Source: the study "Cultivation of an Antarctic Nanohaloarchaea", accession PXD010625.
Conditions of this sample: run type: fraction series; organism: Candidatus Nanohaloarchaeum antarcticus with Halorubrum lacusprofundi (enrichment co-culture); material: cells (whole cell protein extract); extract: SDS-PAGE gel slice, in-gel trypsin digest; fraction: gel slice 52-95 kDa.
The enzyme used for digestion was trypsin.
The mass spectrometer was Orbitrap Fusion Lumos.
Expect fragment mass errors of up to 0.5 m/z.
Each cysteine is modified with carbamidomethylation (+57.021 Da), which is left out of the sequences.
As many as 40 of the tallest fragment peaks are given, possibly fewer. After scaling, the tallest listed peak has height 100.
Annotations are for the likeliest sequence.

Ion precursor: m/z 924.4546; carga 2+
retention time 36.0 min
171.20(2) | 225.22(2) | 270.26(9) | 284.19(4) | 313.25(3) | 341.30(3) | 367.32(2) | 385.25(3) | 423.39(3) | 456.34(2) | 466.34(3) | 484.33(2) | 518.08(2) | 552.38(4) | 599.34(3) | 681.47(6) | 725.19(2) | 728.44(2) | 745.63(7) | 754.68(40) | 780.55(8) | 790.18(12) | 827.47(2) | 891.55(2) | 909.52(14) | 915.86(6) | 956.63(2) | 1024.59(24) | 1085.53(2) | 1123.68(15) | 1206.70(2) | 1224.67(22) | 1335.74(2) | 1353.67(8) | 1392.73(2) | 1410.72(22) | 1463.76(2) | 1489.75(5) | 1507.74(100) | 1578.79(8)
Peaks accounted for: b2 171.20; b3 270.26; a4 313.25; b4 341.30; y3 423.39; y4 552.38; y5 681.47; y13-H2O 2+ 745.63; y13 2+ 754.68; y6 780.55; y14 2+ 790.18; y7-H2O 891.55; y7 909.52; y8 1024.59; y9 1123.68; y10-H2O 1206.70; y10 1224.67; y11-H2O 1335.74; y11 1353.67; y12-H2O 1392.73; y12 1410.72; y13-H2O 1489.75; y13 1507.74; y14 1578.79
Peptide matches: {"IGVAPGETVDEVEETFR": "99%"}
Precursor mass error: -0.1 ppm
Intensity explained: 89%
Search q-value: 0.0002